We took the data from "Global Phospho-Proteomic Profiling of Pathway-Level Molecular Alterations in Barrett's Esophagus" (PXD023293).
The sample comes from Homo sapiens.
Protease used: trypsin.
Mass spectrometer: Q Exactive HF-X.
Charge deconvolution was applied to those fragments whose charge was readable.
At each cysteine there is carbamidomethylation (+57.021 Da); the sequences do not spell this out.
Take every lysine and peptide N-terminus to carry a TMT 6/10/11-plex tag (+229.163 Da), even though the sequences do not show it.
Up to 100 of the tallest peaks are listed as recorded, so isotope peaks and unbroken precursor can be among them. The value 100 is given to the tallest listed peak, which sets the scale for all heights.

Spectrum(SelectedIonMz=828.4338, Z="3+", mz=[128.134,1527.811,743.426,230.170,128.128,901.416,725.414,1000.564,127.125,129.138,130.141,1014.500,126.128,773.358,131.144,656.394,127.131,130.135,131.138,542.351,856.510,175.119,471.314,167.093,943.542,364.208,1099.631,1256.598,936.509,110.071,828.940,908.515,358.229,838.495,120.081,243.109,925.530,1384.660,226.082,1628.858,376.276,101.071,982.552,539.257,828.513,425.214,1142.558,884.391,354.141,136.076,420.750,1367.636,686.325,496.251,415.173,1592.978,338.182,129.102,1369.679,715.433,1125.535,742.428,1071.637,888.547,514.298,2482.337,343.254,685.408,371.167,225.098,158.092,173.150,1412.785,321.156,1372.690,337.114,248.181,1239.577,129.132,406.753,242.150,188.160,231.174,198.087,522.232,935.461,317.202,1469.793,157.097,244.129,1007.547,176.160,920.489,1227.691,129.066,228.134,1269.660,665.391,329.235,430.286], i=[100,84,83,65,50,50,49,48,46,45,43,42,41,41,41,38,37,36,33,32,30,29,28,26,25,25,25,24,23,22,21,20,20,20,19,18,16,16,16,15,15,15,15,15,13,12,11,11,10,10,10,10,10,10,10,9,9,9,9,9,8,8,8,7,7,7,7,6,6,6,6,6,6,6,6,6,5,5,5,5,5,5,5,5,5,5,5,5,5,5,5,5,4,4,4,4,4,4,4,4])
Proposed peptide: QLANSLSGVQNQLQSFNSYR [near certain, 99%]
Modified residues: only the fixed ones
Calculated monoisotopic mass: 2482.2767 Da
Precursor mass error: +1.1 ppm
Explained intensity: 76%
Protein: Spectrin beta chain, non-erythrocytic 2 (SPTBN2, O15020)
Precursor neutral mass: 2482.280 Da
Explained peaks: 101.07 [immonium Q], 120.08 [immonium F], 126.13 [reporter ion], 127.13 [reporter ion], 127.13 [reporter ion], 128.13 [reporter ion], 128.13 [reporter ion], 129.10 [int. GV-CO], 129.13 [reporter ion], 129.14 [reporter ion], 130.14 [reporter ion], 130.14 [reporter ion], 131.14 [reporter ion], 131.14 [reporter ion], 136.08 [immonium Y], 157.10 [int. GV], 158.09 [y1-NH3], 175.12 [y1], 228.13 [int. VQ], 230.17 [whole tag], 231.17 [whole tag M+1], 242.15 [int. QL], 243.11 [int. QN], 244.13 [int. SGV], 321.16 [y2-NH3], 338.18 [y2], 358.23 [b1], 371.17 [int. QNQ], 425.21 [y3], 471.31 [b2], 522.23 [y4-NH3], 539.26 [y4], 542.35 [b3], 656.39 [b4], 686.33 [y5], 715.43 [a5], 725.41 [b5-H2O], 743.43 [b5], 773.36 [y6], 828.51 [a6], 838.50 [b6-H2O], 856.51 [b6], 884.39 [y7-NH3], 901.42 [y7], 925.53 [b7-H2O], 943.54 [b7], 982.55 [b8-H2O], 1000.56 [b8], 1014.50 [y8], 1071.64 [a9], 1099.63 [b9], 1125.54 [y9-NH3], 1142.56 [y9], 1227.69 [b10], 1239.58 [y10-NH3], 1256.60 [y10], 1367.64 [y11-NH3], 1384.66 [y11], 1469.79 [b12]